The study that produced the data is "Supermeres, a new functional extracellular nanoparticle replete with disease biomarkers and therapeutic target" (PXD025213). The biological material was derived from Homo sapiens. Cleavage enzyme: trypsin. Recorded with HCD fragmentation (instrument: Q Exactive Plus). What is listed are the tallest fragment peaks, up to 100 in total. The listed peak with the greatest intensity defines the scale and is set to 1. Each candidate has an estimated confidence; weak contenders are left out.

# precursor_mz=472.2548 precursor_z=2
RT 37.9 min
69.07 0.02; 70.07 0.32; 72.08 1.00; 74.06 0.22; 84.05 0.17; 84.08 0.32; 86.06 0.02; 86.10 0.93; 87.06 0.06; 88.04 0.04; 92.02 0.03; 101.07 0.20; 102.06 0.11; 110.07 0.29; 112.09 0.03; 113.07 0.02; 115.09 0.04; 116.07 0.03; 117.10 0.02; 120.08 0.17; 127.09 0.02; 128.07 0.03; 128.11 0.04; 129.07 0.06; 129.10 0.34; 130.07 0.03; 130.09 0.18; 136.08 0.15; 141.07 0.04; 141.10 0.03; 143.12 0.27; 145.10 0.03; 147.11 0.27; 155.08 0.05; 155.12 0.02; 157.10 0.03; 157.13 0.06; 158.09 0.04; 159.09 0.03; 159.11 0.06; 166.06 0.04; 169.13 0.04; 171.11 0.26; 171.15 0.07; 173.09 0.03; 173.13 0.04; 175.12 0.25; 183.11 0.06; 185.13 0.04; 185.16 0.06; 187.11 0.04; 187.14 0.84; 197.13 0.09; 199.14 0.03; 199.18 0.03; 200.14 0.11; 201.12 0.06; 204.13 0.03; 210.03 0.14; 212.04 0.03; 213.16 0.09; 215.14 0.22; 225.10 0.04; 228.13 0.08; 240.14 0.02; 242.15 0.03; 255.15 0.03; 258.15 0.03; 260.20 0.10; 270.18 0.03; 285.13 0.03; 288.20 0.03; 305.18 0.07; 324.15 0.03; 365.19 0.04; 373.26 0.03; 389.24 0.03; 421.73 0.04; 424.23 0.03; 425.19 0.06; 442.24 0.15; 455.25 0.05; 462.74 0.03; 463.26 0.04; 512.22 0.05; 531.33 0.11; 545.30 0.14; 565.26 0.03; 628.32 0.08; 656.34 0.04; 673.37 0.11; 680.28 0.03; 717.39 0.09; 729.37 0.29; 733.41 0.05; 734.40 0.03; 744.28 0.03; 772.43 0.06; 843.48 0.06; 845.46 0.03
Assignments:
L/I immonium: 86.10
a2: 187.14
y1-H2O: 129.10
K-NH3 immonium: 84.08
H immonium: 110.07
y6: 729.37
y1: 147.11
a1: 74.06
b2: 215.14
y1-NH3: 130.09
y4: 442.24
y2-H2O: 200.14
b2-H2O: 197.13
y5: 628.32
y3: 305.18
y2-NH3: 201.12
internal-TWH: 425.19
internal-TWHS: 512.22
y6^2+: 365.19
y7^2+: 421.73
y4-H2O: 424.23
W immonium: 159.09
Best match: TLTWHSAK
Reliability: 0.99
Next best: none close
Chemical formula: C43H66N12O12
Cleavages seen: 6 of 7
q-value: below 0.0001
Protein's organism: Homo sapiens
Neutral mass: 942.495 Da